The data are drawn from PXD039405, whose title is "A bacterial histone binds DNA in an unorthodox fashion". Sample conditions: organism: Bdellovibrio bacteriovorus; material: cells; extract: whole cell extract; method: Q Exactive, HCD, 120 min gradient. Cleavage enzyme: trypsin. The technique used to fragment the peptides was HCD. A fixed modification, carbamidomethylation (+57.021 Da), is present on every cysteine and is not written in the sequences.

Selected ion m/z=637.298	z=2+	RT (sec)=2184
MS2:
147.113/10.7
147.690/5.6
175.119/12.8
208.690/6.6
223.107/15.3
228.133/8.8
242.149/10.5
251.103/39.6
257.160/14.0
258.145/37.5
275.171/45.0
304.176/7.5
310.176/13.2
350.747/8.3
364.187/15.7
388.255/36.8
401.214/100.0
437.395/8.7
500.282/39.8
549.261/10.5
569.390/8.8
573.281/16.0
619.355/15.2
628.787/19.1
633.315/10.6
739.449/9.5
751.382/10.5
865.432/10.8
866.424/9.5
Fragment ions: 175.12 y1 +R | 401.21 y3 +PE | 500.28 y4 +V | 751.38 y6 +NH | 865.43 y7 +N | 549.26 y9-H2O++ | 628.79 precursor-NH3++
First choice: ASSYNNHVPER
Probability correct: 95%
Modified residues: none; Intensity explained: 37%; Bonds covered: 5 of 10; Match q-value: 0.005; Source protein: SsrA-binding protein (smpB, Q6MQ46); Position in protein: 69-79; Species: Bdellovibrio bacteriovorus; Residues the ladder does not order: A1-Y4, N6-H7, P9-E10